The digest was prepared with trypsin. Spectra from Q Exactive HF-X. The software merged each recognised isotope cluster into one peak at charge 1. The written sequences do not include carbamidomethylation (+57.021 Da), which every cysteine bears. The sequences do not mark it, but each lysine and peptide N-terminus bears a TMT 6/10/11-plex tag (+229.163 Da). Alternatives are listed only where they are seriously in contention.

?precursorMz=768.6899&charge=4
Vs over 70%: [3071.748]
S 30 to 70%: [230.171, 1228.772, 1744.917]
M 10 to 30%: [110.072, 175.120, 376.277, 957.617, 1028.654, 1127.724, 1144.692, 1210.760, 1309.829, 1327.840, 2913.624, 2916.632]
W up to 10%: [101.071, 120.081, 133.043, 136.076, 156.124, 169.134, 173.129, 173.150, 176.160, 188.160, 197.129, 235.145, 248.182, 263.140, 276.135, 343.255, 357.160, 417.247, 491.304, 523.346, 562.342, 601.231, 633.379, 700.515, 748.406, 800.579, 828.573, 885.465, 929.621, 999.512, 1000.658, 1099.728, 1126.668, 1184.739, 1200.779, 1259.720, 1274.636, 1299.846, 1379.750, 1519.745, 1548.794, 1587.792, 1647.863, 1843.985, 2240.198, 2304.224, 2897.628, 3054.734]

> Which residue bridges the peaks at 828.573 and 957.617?
For a gap of 129.044, the match is glutamate (E), with residue mass 129.043.

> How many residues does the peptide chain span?
20 residues long.

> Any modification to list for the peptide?
No, none to report.

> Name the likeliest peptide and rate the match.
* LKQEAVTVPVCEDQLKEIER - very strong

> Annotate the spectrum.
immonium Q 101.071 | immonium C(cam) 133.043 | VP-CO internal 169.134 | y1 175.120 | VP internal 197.129 | cleaved tag 230.171 | b1 343.255 | PVC internal 357.160 | y3 417.247 | PVCED internal 601.231 | b2 700.515 | a3 800.579 | b3 828.573 | a4 929.621 | b4 957.617 | a5 1000.658 | b5 1028.654 | a6 1099.728 | b6 1127.724 | y7 1144.692 | a7 1200.779 | b7-H2O 1210.760 | b7 1228.772 | y8 1259.720 | a8 1299.846 | b8-H2O 1309.829 | b8 1327.840 | y10 1548.794 | y11 1647.863 | y12 1744.917 | y13 1843.985 | b19 2897.628 | precursor 3071.748